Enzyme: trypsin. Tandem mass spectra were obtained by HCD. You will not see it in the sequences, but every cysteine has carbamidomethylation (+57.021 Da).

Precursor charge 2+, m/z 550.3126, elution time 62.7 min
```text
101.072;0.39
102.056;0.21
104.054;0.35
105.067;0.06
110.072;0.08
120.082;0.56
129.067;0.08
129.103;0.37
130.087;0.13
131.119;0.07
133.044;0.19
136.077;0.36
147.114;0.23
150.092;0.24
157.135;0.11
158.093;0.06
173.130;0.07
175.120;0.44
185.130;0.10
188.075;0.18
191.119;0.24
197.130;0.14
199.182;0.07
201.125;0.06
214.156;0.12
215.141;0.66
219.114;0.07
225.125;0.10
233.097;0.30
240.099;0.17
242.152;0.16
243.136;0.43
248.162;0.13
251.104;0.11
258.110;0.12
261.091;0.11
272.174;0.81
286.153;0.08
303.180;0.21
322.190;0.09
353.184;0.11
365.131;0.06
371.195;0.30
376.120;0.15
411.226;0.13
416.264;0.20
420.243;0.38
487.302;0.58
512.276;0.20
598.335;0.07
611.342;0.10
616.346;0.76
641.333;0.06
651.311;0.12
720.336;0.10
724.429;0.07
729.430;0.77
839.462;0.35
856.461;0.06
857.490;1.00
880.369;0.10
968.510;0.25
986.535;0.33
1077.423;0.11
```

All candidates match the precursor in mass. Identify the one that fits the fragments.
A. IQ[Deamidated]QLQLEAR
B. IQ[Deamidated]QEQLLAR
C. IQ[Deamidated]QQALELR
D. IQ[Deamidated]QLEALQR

It's D: IQ[Deamidated]QLEALQR. The number of matched b and y ions is 7 for A, 6 for B, 6 for C and 10 for D.

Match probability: 0.99
Assigned peaks: 857.490 (y7); 729.430 (y6); 616.346 (y5); 215.141 (a2); 487.302 (y4); 175.120 (y1); 243.136 (b2); 101.072 (Imm-Q); 420.243 (y7-H2O 2+); 986.535 (y8); 371.195 (b3); 303.180 (y2); 102.056 (Imm-E); 416.264 (y3); 242.152 (int. QL); 214.156 (int. QL-CO); 258.110 (int. Q[Deamidated]Q); 353.184 (b3-H2O); 157.135 (int. AL-CO); 185.130 (int. AL); 225.125 (b2-H2O); 286.153 (y2-NH3); 598.335 (y5-H2O); 158.093 (y1-NH3)